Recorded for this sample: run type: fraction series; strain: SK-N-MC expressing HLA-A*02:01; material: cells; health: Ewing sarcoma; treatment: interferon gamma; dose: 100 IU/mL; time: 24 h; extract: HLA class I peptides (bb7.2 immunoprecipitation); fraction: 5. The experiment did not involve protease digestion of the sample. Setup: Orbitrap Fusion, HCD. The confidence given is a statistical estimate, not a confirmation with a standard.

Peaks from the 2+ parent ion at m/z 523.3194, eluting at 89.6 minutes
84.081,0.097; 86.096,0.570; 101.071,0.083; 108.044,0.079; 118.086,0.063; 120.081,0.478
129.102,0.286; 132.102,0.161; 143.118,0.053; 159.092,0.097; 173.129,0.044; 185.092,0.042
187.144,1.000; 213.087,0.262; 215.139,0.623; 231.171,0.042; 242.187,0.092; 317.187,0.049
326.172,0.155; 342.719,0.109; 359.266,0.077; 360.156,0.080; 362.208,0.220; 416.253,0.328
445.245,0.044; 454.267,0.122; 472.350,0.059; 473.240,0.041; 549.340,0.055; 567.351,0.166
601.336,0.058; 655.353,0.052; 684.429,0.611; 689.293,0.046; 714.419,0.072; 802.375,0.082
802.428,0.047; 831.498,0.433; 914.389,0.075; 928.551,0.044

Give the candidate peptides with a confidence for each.
TLFPDIKIV
Certainty: firm, 99%

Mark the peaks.
84.081 [imm K-NH3], 86.096 [imm L/I], 118.086 [y1], 120.081 [imm F], 185.092 [int PD-CO], 187.144 [a2], 213.087 [int PD], 215.139 [b2], 231.171 [y2], 242.187 [int IK], 326.172 [int PDI], 342.719 [y6++], 359.266 [y3], 360.156 [int FPD], 362.208 [b3], 416.253 [y7++], 454.267 [int PDIK], 472.350 [y4], 473.240 [int LFPD], 567.351 [int PDIKI], 684.429 [y6], 831.498 [y7], 928.551 [b8]